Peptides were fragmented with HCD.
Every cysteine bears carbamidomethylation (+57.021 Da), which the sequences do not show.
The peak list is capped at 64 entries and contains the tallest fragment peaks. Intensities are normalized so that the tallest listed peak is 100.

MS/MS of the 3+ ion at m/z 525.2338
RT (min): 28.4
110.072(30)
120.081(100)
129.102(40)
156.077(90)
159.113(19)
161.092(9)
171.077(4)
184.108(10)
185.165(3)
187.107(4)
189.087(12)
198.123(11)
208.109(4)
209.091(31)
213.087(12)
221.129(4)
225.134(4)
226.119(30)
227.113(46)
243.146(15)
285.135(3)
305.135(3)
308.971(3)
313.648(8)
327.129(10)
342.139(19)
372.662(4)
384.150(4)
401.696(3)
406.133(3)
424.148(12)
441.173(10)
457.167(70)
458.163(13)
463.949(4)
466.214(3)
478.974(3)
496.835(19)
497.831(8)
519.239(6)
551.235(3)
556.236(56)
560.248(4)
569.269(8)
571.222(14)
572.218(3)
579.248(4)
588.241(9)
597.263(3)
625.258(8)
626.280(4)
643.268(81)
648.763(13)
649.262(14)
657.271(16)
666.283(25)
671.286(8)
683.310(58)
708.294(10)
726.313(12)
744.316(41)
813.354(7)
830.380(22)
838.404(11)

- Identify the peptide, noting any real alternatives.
  NKPDNGGFTSVDDAH
ID confidence: 98%

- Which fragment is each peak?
  imm(H) (110.07), imm(F) (120.08), y1 (156.08), int(SV-CO) (159.11), int(TS-CO) (161.09), int(TS-H2O) (171.08), int(SV) (187.11), int(TS) (189.09), int(PD) (213.09), b2-H2O (225.13), b2-NH3 (226.12), y2 (227.11), b2 (243.15), b5++ (285.14), b6-NH3++ (305.14), b6++ (313.65), int(PDN) (327.13), y3 (342.14), y7++ (372.66), int(PDNG) (384.15), int(PDNGG) (441.17), y4 (457.17), b9++ (466.21), y11-H2O++ (551.24), y5 (556.24), b5 (569.27), int(PDNGGF) (588.24), y6-H2O (625.26), y6 (643.27), y13-H2O++ (657.27), y13++ (666.28), b7 (683.31), y7 (744.32), b8-NH3 (813.35), b8 (830.38)

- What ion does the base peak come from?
  m/z 120.081 is assigned as imm(F), that is, the immonium ion of phenylalanine.

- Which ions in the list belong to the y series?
  y1, y2, y3, y4, y5, y6, y7 and y13.

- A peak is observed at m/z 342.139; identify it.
  m/z 342.139 is labelled y3, which refers to the last 3 residues (DAH), charge 1+.

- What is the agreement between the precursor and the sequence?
  We calculate m/z 525.2341, so the error is -0.6 ppm.